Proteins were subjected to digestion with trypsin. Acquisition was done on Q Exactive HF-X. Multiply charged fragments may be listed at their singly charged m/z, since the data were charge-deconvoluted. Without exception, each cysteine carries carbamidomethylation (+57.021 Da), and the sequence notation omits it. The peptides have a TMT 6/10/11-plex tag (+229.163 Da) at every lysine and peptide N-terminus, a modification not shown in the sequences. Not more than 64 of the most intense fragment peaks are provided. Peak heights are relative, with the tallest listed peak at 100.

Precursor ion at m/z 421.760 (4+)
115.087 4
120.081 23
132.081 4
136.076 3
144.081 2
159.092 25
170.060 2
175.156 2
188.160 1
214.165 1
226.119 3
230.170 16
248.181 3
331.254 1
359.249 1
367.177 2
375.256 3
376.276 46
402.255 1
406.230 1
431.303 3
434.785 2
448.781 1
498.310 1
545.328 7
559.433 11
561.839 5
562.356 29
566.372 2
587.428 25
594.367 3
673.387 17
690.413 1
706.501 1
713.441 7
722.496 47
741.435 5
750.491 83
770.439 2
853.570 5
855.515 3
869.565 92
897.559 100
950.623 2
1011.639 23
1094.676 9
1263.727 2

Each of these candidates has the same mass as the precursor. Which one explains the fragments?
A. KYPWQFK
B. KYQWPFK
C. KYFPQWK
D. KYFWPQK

Option C, KYFPQWK.

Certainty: 99%
Explained peaks:
mz,ion
376.276,y1
562.356,y2
690.413,y3
587.428,b1
750.491,b2
897.559,b3
561.839,b5++
359.249,y1-NH3
545.328,y2-NH3
673.387,y3-NH3
770.439,y4-NH3
559.433,a1
722.496,a2
869.565,a3
226.119,PQ internal
120.081,immonium F
136.076,immonium Y
159.092,immonium W
230.170,cleaved tag